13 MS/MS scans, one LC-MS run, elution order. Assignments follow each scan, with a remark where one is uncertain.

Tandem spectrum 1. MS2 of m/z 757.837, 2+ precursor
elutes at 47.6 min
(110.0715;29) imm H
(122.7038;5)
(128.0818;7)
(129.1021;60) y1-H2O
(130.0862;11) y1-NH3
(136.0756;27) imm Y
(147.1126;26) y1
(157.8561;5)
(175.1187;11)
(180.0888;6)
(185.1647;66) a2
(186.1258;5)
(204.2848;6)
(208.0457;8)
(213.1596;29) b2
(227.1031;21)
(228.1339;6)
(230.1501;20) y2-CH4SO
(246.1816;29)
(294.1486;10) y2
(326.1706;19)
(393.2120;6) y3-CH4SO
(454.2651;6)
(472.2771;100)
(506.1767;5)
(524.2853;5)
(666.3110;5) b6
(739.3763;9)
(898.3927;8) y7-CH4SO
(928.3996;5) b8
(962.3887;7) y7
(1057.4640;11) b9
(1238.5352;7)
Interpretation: LVDSHNFDEYM(ox)K picked at isotope +1
Estimated confidence: 99%

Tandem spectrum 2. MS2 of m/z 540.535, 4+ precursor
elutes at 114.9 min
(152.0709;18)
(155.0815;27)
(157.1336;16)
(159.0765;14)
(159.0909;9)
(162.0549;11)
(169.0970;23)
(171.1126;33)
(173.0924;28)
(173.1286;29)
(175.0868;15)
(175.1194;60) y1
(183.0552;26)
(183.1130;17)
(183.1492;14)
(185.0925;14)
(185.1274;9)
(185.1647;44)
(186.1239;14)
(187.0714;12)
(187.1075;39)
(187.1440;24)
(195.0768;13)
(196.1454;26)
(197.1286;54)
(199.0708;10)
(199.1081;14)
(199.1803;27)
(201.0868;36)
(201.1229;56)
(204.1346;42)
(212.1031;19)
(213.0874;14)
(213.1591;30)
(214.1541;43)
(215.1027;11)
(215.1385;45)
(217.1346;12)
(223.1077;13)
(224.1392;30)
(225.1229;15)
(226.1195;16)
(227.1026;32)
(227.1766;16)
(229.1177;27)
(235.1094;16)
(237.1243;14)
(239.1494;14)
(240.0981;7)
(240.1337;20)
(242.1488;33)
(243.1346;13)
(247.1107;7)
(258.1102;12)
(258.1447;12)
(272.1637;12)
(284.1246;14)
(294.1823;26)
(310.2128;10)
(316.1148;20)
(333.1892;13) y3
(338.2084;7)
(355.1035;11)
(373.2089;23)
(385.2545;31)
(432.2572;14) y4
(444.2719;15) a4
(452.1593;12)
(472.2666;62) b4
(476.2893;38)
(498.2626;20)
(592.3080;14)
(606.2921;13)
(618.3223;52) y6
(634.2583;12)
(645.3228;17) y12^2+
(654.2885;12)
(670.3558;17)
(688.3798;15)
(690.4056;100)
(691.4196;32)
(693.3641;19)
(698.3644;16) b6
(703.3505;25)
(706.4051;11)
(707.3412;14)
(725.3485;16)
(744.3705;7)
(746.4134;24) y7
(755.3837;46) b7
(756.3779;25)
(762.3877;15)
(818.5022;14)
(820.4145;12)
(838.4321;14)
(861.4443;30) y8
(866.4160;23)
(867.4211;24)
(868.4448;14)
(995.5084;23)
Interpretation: ARPFPEGLAEDIDKGEVSAR picked at isotope +2
Estimated confidence: 99%

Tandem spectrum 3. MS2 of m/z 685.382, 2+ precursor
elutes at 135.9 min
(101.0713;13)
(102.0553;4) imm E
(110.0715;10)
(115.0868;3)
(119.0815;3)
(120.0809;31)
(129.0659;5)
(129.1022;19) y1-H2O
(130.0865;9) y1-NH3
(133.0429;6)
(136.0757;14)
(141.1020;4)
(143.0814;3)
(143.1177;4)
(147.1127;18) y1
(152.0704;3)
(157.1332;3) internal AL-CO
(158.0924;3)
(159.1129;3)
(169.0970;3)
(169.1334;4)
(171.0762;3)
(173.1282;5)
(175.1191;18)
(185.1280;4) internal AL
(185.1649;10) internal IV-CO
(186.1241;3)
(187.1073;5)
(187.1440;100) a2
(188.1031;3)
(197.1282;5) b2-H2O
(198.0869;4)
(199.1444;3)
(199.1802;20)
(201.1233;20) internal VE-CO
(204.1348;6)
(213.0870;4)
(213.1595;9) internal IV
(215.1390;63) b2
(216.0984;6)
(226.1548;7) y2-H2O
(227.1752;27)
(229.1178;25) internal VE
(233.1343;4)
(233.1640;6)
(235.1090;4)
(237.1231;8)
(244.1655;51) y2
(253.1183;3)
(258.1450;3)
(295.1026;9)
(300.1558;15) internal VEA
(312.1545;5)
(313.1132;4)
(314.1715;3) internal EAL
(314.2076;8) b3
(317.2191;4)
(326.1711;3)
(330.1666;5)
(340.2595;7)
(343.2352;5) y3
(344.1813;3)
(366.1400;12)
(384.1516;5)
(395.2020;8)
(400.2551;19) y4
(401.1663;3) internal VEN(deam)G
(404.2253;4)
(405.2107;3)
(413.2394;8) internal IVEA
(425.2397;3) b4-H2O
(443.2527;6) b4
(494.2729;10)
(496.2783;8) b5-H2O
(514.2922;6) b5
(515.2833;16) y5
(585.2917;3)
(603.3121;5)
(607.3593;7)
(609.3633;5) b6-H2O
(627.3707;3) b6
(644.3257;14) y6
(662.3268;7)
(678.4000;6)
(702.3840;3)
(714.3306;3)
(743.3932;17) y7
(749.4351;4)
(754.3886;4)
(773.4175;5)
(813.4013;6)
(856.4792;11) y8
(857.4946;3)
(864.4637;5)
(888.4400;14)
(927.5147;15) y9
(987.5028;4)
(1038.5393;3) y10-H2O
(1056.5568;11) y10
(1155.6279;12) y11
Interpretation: TIVEALVEN(deam)GVPK
Estimated confidence: 99%

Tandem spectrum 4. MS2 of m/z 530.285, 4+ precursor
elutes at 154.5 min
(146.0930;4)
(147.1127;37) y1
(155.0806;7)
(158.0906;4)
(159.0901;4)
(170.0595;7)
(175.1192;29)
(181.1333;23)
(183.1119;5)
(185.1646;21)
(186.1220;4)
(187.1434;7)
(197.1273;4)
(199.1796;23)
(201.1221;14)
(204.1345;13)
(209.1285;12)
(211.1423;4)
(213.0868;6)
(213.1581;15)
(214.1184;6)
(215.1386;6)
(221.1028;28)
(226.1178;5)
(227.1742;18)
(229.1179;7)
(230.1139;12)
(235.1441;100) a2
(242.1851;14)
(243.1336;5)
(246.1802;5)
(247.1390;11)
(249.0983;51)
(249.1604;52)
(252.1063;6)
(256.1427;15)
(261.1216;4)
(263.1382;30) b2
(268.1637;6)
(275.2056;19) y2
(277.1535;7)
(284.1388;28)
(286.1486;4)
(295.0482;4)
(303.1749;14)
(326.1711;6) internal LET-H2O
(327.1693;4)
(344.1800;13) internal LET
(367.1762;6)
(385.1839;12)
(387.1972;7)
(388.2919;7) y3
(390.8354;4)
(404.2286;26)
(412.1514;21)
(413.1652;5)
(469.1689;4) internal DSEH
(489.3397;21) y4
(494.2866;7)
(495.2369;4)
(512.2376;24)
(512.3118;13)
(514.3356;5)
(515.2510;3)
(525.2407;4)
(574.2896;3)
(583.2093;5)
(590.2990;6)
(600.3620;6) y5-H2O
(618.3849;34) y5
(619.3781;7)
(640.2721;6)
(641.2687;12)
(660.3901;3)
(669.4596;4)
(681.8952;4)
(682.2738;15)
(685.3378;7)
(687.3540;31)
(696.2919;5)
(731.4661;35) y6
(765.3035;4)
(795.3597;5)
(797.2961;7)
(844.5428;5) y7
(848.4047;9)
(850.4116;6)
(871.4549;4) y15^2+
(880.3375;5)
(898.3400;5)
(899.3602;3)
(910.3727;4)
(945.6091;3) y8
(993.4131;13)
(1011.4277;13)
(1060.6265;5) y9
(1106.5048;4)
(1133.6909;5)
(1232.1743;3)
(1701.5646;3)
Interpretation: VYIDSEHNVDTLLETLKK picked at isotope +1
Estimated confidence: 99%

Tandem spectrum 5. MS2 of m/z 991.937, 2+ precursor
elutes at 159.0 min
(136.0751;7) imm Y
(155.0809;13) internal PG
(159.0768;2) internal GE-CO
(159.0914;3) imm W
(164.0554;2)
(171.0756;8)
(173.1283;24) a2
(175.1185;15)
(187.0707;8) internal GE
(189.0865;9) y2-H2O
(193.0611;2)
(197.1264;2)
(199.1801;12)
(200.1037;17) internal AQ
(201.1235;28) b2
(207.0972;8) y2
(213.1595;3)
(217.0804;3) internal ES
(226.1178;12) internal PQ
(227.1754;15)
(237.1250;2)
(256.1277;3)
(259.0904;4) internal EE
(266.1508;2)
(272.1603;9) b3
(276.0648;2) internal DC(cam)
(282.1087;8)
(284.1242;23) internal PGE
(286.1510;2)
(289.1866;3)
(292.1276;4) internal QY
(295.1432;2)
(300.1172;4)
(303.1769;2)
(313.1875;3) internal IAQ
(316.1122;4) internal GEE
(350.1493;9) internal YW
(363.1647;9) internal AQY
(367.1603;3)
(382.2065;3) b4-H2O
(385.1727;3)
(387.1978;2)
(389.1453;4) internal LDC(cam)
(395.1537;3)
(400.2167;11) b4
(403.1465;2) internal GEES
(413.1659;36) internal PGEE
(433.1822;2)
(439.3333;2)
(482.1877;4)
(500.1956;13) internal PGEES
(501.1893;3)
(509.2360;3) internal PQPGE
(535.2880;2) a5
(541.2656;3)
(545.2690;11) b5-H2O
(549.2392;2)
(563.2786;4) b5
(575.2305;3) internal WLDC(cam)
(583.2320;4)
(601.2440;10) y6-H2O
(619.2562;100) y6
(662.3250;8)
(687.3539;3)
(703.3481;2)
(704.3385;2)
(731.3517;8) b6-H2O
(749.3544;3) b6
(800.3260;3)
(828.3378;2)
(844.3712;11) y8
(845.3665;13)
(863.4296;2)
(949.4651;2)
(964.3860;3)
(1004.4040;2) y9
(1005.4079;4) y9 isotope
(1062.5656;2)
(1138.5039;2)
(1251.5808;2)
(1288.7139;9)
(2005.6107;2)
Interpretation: SIAQYWLDC(cam)PQPGEEST picked at isotope +2
Estimated confidence: 99%

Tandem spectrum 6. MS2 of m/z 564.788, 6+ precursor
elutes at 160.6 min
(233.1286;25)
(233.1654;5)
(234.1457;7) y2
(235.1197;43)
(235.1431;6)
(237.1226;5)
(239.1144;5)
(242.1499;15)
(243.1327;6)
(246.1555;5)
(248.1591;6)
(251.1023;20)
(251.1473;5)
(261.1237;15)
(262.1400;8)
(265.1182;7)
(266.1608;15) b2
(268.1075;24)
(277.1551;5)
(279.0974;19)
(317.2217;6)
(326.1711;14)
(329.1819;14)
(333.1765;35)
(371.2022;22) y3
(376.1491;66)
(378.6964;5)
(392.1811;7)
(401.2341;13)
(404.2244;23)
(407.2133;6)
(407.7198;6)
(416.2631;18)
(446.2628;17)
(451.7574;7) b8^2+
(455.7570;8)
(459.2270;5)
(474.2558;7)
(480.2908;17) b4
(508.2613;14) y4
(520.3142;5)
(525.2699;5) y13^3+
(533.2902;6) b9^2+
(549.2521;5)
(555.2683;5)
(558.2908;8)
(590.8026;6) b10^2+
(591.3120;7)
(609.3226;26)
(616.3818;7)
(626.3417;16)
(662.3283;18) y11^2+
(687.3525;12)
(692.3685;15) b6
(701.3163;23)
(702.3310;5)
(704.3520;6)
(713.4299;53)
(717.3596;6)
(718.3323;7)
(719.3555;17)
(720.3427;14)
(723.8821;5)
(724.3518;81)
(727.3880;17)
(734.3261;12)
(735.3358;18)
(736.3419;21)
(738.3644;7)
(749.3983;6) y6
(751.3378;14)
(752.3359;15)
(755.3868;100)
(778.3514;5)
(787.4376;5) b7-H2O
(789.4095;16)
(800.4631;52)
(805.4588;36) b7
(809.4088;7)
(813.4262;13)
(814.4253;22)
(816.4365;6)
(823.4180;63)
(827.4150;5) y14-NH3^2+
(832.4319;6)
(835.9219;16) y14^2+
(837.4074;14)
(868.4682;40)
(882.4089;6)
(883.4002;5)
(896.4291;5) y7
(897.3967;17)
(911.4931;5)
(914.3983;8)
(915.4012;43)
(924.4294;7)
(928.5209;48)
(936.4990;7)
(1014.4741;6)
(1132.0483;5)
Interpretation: KHTLPDLPYDYGALEPHINAEIM(ox)QLHHSK
Estimated confidence: 90%

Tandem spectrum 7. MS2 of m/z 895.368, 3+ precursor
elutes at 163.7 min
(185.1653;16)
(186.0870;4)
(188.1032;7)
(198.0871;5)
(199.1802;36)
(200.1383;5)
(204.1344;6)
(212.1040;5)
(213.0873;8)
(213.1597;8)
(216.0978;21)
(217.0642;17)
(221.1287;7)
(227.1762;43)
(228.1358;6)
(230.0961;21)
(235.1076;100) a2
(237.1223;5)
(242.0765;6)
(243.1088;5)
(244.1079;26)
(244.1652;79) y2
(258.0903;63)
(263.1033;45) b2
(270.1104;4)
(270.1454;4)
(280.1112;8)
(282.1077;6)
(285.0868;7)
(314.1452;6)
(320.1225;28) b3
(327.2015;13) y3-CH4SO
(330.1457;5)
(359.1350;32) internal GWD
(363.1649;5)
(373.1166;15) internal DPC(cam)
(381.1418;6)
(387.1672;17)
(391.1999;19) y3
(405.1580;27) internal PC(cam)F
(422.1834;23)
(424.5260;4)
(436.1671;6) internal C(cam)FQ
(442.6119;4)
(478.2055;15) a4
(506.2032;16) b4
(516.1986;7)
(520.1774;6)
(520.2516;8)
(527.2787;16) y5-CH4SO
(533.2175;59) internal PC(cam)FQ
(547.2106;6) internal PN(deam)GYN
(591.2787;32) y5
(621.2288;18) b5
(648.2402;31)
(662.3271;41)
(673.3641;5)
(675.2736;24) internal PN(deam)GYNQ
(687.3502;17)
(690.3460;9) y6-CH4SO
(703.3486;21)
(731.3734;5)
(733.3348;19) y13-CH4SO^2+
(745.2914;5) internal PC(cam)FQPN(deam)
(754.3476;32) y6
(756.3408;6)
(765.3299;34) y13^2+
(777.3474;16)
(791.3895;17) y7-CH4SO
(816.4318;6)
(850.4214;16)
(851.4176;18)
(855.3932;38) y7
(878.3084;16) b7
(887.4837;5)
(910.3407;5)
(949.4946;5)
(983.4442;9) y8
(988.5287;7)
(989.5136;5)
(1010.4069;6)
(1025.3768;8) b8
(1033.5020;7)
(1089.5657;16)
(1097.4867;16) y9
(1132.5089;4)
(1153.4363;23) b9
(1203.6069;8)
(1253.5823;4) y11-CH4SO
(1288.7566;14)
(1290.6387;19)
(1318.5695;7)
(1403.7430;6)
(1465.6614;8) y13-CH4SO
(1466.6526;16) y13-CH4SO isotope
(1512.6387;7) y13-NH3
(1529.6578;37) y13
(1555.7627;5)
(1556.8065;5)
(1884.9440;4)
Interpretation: DFGWDPC(cam)FQPN(deam)GYNQTYAEM(ox)PK picked at isotope +2
Estimated confidence: 85%

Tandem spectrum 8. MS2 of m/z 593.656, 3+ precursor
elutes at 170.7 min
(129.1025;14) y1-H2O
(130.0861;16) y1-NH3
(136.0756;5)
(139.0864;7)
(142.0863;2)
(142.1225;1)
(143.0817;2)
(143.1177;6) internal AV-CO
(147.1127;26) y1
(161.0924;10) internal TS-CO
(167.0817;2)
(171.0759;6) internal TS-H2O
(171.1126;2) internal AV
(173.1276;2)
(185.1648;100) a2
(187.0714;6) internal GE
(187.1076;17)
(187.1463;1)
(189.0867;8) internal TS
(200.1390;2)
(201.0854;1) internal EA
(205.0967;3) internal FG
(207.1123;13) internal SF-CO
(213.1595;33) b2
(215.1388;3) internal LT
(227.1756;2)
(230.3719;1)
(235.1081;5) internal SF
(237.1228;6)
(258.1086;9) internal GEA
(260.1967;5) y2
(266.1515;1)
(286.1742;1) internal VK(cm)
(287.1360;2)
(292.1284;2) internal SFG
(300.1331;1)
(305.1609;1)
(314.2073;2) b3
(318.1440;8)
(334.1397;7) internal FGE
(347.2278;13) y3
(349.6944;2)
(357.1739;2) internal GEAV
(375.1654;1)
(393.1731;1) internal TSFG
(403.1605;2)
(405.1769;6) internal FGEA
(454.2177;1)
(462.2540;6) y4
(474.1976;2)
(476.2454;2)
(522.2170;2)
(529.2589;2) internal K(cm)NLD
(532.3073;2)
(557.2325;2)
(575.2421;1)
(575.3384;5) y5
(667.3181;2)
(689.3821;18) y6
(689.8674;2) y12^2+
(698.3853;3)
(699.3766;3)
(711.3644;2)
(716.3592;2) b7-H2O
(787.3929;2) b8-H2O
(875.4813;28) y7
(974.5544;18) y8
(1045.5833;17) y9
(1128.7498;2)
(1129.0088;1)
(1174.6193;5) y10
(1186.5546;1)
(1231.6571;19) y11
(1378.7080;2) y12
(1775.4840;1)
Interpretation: VLTSFGEAVK(cm)NLDSIK
Estimated confidence: 75%

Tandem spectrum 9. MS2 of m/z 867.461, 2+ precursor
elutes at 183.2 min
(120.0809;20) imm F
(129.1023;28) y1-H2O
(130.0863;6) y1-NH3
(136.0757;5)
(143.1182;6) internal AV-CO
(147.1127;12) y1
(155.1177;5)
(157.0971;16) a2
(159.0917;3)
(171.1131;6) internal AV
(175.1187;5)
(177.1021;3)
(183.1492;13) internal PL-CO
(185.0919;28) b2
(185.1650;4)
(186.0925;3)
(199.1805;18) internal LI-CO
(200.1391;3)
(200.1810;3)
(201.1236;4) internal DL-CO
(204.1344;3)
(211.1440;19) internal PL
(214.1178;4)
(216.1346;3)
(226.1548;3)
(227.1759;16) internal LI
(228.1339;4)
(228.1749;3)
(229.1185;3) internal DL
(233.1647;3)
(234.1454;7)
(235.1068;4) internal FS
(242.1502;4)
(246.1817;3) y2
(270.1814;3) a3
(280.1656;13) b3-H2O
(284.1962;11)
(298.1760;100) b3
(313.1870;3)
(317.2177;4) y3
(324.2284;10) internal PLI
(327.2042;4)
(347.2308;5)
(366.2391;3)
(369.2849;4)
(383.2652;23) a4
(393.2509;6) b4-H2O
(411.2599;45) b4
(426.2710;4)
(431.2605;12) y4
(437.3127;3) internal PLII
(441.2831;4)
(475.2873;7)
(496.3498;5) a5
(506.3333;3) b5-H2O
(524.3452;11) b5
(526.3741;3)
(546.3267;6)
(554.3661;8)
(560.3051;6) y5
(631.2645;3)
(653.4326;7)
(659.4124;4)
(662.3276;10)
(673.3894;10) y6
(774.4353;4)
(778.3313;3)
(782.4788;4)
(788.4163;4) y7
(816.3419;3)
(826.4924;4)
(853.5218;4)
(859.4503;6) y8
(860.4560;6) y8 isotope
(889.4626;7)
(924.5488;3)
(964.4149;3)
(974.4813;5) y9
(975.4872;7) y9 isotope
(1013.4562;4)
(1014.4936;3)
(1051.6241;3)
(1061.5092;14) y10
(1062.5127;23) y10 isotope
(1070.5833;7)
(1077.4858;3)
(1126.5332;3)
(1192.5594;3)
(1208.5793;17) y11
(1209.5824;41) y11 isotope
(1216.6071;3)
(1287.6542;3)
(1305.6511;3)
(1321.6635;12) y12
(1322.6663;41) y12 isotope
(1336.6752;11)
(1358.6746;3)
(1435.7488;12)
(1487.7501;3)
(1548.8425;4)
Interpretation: SPLIIFSDADLENAVK picked at isotope +2
Estimated confidence: 99%

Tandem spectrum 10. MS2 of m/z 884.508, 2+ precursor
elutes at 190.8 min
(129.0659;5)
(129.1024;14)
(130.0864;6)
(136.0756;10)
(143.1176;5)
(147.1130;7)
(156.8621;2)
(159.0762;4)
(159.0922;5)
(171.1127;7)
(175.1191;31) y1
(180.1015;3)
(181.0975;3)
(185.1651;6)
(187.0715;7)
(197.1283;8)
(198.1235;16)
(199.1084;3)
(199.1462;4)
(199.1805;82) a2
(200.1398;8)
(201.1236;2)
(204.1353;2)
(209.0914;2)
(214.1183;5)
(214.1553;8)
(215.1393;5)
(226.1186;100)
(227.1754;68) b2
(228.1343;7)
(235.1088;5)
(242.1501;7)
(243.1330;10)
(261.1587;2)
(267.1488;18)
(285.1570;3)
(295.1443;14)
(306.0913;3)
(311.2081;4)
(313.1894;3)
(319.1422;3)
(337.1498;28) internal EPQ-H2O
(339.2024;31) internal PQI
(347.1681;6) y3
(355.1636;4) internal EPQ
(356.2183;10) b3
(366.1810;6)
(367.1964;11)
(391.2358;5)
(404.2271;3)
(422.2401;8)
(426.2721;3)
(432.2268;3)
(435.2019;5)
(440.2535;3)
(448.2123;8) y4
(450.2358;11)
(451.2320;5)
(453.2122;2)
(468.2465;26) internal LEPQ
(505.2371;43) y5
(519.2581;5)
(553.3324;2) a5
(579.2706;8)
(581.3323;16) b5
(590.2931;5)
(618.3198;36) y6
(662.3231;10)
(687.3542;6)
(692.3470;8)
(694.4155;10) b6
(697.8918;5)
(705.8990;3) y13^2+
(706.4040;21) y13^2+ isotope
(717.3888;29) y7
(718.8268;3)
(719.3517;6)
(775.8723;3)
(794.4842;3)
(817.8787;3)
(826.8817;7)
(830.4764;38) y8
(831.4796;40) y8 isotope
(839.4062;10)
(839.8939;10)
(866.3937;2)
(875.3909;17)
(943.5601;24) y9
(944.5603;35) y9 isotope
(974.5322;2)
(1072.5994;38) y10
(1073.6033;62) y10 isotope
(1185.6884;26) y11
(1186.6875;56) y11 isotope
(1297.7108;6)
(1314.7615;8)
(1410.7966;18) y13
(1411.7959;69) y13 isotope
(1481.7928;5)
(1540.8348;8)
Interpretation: LLEPQIEILVLGTGDR picked at isotope +2
Estimated confidence: 99%

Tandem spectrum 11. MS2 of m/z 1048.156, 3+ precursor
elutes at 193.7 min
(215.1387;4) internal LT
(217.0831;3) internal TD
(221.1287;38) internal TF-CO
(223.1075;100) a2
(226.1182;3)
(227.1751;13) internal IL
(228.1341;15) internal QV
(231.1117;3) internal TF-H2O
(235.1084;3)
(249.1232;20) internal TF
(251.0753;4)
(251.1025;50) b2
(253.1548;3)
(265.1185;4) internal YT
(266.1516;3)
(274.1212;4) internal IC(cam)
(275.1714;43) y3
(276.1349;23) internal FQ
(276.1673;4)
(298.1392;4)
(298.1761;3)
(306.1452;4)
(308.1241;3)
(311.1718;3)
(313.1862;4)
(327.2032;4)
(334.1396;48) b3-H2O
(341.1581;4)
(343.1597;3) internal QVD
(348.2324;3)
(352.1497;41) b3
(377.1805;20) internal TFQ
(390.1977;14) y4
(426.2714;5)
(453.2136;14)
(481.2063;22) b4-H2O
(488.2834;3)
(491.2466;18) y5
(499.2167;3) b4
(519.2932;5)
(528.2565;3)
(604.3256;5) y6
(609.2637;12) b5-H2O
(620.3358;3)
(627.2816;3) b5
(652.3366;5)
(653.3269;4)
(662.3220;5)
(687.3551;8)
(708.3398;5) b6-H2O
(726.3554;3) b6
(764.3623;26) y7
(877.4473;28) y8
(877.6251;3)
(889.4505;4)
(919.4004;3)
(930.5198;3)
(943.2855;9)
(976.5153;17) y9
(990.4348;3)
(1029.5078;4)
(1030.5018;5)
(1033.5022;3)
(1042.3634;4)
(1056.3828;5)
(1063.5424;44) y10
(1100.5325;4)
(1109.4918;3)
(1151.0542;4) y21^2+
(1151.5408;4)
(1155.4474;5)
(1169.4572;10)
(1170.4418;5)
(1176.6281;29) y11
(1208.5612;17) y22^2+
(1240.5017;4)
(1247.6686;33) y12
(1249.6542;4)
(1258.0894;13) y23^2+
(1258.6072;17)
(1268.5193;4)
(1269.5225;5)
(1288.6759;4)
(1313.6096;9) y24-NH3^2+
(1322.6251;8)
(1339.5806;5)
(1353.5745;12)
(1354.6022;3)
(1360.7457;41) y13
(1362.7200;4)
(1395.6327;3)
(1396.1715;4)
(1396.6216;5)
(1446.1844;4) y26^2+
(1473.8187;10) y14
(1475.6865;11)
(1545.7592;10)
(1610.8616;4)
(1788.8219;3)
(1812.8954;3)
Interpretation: SYTFQVDEEDDSDHILALSVIC(cam)LTDGAK picked at isotope +1
Estimated confidence: 99%

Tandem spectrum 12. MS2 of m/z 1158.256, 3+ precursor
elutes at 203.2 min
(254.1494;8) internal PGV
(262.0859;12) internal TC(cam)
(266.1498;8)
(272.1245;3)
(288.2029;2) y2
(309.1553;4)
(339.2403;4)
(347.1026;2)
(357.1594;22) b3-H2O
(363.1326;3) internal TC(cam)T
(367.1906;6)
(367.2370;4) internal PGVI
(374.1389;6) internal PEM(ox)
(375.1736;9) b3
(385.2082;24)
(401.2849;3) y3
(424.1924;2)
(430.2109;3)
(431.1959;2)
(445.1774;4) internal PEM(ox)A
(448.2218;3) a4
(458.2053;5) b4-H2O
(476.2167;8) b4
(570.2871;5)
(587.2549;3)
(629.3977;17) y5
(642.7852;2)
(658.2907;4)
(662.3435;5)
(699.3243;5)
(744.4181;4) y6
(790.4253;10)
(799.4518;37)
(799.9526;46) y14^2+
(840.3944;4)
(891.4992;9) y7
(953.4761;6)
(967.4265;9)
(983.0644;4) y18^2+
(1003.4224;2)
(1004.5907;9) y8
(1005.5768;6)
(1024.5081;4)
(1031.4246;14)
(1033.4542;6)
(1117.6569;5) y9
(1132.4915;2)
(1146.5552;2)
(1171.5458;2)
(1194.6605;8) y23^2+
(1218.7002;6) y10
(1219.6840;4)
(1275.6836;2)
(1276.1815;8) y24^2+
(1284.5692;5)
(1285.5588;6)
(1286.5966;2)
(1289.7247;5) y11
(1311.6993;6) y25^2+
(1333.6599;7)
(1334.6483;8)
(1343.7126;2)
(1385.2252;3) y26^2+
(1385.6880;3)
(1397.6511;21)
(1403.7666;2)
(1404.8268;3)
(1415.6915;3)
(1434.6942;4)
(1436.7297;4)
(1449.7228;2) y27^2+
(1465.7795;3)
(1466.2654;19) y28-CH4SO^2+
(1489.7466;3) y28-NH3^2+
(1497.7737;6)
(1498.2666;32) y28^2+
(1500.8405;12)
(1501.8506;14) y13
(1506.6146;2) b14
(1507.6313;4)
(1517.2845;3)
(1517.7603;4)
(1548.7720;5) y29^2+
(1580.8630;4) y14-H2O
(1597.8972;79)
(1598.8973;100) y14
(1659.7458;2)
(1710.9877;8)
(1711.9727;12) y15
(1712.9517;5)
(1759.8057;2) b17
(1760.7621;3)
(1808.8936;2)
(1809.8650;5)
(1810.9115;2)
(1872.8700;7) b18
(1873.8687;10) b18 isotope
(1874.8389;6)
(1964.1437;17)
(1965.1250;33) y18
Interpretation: LTC(cam)TPEM(ox)AYGATGHPGVIPPN(deam)ATLLFDVELLR picked at isotope +2
Estimated confidence: 80%
Not ruled out: LTC(cam)TPEM(ox)AYGATGHPGVIPPNATLLFDVELLR picked at isotope +3 (prob. 10%)

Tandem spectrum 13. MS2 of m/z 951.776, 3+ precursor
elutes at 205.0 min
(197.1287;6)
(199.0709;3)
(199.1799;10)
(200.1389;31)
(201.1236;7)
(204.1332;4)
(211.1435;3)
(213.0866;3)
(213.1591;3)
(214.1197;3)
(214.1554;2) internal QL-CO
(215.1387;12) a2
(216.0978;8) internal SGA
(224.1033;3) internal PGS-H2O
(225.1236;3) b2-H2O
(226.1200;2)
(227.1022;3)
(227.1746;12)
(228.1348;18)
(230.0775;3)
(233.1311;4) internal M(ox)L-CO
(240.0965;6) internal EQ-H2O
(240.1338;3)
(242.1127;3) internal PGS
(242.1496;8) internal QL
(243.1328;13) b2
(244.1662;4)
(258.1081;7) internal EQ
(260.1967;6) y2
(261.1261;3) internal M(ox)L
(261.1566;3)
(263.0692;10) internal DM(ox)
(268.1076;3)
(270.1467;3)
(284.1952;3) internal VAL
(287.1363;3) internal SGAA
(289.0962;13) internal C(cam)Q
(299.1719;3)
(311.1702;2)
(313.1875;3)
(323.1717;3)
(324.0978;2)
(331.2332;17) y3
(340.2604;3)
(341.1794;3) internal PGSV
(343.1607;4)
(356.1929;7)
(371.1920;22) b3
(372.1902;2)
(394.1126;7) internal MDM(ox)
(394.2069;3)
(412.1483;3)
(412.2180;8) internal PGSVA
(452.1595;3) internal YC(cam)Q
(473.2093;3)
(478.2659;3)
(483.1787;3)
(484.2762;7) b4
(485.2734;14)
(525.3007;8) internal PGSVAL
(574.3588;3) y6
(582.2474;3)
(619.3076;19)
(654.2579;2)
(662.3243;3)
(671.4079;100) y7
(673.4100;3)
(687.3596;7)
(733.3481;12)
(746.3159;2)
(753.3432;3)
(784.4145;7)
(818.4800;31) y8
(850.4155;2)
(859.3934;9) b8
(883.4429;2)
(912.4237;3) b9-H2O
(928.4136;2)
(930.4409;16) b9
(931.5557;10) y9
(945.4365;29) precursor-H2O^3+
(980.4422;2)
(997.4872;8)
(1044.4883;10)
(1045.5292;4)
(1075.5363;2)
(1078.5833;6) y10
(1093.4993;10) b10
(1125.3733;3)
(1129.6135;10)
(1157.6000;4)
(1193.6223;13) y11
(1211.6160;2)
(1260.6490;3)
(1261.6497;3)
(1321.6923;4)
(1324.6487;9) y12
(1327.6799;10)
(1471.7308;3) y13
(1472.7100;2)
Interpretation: IEQLC(cam)SGAAYC(cam)QFMDM(ox)LFPGSVALK picked at isotope +1
Estimated confidence: 98%

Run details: The sample comes from Taeniopygia guttata. Experimental condition: run type: fraction series; extract: RIPA buffer protein extract, SDS-PAGE in-gel tryptic digest. Proteins were digested with trypsin. Instrument: Q Exactive (fragmentation by HCD).